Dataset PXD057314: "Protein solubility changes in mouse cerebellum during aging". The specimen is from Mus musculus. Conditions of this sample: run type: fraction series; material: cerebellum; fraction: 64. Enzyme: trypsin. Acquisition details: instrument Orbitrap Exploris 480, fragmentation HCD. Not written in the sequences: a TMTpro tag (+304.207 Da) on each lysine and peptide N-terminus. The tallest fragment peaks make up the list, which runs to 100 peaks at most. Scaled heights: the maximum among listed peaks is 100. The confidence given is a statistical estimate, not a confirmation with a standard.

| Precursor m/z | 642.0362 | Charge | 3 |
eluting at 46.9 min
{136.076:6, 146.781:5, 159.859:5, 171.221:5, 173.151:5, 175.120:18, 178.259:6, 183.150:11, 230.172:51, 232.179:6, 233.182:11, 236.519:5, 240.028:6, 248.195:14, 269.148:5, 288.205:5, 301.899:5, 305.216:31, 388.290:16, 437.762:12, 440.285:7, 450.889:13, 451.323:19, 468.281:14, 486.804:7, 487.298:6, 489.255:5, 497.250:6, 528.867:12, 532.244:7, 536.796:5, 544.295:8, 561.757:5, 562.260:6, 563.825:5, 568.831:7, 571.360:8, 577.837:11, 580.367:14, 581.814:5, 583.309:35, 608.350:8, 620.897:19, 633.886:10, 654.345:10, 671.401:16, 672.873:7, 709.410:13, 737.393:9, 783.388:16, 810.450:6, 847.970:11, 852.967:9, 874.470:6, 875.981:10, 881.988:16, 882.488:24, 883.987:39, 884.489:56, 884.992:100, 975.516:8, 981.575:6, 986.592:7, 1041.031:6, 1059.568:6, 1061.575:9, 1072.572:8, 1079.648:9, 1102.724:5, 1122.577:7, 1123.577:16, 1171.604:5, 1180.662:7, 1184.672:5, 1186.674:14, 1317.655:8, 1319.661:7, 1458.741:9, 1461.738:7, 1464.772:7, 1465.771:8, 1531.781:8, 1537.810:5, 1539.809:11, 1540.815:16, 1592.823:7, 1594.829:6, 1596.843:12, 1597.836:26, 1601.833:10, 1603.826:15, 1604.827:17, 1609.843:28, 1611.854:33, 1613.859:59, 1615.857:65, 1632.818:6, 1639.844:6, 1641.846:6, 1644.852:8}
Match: YDAEKEEK
Reliability: 90%
Modified residues: only the fixed ones; Elemental formula: C67[13C]21H141N13[15N]6O27; Precursor mass error: +5.0 ppm; Intensity explained: 16%; Organism: Mus musculus; Residues the ladder does not order: none
Peak identities: [(136.076, "Y immonium"), (305.216, "cleaved tag"), (440.285, "a1"), (451.323, "y1"), (468.281, "b1"), (571.360, "y4²⁺"), (580.367, "y2"), (583.309, "b2"), (608.350, "b5²⁺"), (654.345, "b3"), (671.401, "y6²⁺"), (672.873, "b6²⁺"), (709.410, "y3"), (737.393, "b7²⁺"), (783.388, "b4")]